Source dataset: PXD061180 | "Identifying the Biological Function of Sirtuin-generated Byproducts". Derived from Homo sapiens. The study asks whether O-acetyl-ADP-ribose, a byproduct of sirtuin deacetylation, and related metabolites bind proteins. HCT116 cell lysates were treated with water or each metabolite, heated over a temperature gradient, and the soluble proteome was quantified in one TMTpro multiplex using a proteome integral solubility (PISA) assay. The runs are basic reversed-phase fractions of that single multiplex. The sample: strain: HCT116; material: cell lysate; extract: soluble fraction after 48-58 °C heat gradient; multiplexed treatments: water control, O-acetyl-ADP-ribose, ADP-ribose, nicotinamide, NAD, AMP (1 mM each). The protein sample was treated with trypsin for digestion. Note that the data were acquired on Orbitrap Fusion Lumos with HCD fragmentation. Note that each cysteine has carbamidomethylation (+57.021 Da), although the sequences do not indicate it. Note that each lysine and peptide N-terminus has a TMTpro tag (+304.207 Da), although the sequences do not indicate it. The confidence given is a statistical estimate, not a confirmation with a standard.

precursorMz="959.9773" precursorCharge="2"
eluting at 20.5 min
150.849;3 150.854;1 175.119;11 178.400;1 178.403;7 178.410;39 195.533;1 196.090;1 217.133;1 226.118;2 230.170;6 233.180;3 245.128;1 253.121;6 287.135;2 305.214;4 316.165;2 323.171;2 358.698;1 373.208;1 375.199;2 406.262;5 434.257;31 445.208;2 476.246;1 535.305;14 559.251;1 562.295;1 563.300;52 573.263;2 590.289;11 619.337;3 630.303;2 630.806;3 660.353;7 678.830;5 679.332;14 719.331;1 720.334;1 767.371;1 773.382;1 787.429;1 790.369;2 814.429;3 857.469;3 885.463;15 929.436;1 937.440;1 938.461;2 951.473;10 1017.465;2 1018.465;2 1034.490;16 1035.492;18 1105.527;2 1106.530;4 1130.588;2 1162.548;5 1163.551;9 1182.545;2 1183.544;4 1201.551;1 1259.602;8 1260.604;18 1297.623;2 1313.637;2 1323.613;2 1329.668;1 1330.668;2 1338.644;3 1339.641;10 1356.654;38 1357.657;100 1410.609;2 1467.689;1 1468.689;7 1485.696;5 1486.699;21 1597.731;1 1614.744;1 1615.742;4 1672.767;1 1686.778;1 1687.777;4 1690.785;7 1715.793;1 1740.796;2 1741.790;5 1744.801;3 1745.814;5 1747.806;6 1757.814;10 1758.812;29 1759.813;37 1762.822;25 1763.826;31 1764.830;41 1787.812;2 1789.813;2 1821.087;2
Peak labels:
175.119,y1+
226.118,internal PGA
287.135,y2-NH3+
305.214,cleaved tag
316.165,internal APF
323.171,internal PPGA
375.199,y3+
406.262,a1+
434.257,b1+
445.208,internal PFAE
476.246,y4+
535.305,a2+
559.251,internal PFAEN
563.300,b2+
573.263,y5-NH3+
590.289,y5+
630.303,y12++
660.353,b3+
678.830,y13++
719.331,y6+
790.369,y7+
814.429,b5+
857.469,a6+
885.463,b6+
937.440,y8+
1017.465,y9-NH3+
1034.490,y9+
1035.492,y9+ M+1
1105.527,y10+
1162.548,y11+
1259.602,y12+
1329.668,b10+
1338.644,y13-H2O+
1356.654,y13+
1467.689,y14-H2O+
1485.696,y14+
Ranking: {"EEPPGAPFAENTAER": 0.99}
Intensity explained: 35%
Bonds covered: 13 of 14
Neutral mass: 1917.940 Da